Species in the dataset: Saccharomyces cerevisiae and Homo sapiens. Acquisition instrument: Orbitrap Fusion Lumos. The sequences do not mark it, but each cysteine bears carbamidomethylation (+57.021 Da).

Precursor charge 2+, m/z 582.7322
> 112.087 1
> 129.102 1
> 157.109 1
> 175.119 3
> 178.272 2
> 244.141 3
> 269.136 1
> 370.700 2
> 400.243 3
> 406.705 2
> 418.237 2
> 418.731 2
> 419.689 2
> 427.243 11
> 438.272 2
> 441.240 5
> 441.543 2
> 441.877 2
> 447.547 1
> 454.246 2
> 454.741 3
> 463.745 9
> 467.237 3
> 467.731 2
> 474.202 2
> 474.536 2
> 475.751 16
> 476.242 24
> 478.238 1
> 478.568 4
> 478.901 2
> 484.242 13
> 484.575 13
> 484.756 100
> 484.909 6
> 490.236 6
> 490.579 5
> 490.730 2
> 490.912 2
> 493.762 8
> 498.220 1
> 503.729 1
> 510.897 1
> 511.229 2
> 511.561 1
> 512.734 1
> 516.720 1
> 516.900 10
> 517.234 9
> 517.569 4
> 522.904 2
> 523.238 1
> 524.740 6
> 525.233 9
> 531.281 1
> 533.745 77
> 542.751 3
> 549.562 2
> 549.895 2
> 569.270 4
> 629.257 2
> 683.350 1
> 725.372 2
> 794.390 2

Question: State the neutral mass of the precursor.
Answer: M = (m/z − 1.00728) × 2 = 1163.450 Da.

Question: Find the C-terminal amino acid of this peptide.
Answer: Arginine [R].

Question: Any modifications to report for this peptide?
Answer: The answer is yes: phosphorylation on S3 and phosphorylation on S7.

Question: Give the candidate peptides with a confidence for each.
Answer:
1) DLS[+79.9663]RDRS[+79.9663]R (99%)

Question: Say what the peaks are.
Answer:
y1: 175.119
y3: 498.220
y7^2+: 525.233
y1-H2O: 157.109
y2-H3PO4: 244.141
y3-H3PO4: 400.243
y6-H3PO4^2+: 419.689
y7-H3PO4^2+: 476.242
y7-NH3^2+: 516.720
b4-H3PO4: 454.246
b5-H3PO4: 569.270
b6-H3PO4: 725.372
prec-H3PO4^2+: 533.745
immonium R-NH3: 112.087

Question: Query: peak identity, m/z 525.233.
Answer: The peak at m/z 525.233 comes from y7^2+, that is, the last 7 residues (LSRDRSR), charge 2+.